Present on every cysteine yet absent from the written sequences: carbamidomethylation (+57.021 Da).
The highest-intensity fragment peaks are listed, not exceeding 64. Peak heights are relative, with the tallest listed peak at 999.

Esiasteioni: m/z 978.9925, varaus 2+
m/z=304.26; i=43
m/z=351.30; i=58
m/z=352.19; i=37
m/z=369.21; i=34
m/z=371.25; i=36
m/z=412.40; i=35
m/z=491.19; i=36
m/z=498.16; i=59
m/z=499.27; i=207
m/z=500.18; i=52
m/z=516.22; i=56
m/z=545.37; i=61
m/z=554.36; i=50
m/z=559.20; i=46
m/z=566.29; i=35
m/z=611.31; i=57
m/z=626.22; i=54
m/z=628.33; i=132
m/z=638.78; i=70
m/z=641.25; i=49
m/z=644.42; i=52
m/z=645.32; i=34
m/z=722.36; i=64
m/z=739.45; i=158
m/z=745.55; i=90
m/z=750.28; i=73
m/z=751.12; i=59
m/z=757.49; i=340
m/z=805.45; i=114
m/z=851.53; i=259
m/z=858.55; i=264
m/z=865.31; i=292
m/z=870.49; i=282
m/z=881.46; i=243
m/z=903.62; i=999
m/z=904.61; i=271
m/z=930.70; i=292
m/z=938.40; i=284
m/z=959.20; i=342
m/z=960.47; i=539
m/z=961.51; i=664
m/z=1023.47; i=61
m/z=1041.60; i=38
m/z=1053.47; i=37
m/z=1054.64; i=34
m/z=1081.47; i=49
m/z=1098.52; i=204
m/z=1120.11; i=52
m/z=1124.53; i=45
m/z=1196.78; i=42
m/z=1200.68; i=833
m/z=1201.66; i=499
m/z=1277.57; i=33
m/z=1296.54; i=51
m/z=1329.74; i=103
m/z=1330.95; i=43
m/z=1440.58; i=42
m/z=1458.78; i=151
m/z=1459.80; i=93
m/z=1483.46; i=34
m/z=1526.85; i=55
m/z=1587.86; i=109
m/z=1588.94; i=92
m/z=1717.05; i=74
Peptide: IQKEEEPEN(deam)NTVIEGVK
Estimated confidence: 95%
Competing matches: none
PTMs: deamidation on N9
Chemical formula: C83H137N21O33
Mass error: +0.9 ppm
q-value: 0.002
Organism: Saccharomyces cerevisiae
Observed mass: 1955.970 Da
Order taken from the database: I1-Q2, P7-N9, I13-K17
Peak assignments:
499.27	b(4)
500.18	b(4) M+1
545.37	y(5)
611.31	b(5)-17
628.33	b(5)
644.42	y(6)
739.45	b(6)-18
745.55	y(7)
757.49	b(6)
858.55	y(15)^2
1081.47	b(9)-17
1098.52	b(9)
1200.68	y(11)
1201.66	y(11) M+1
1296.54	b(11)-17
1329.74	y(12)
1458.78	y(13)
1459.80	y(13) M+1
1587.86	y(14)
1588.94	y(14) M+1

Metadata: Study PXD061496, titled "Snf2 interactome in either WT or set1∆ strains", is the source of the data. The sample comes from Saccharomyces cerevisiae. Sample details: material: Snf2-GFP affinity purification; extract: GFP nanobody pull-down, in-gel trypsin digest. Peptides were produced with trypsin as the protease. Instrument: Orbitrap Fusion. Low-resolution MS/MS; allow 0.5 m/z on fragment masses.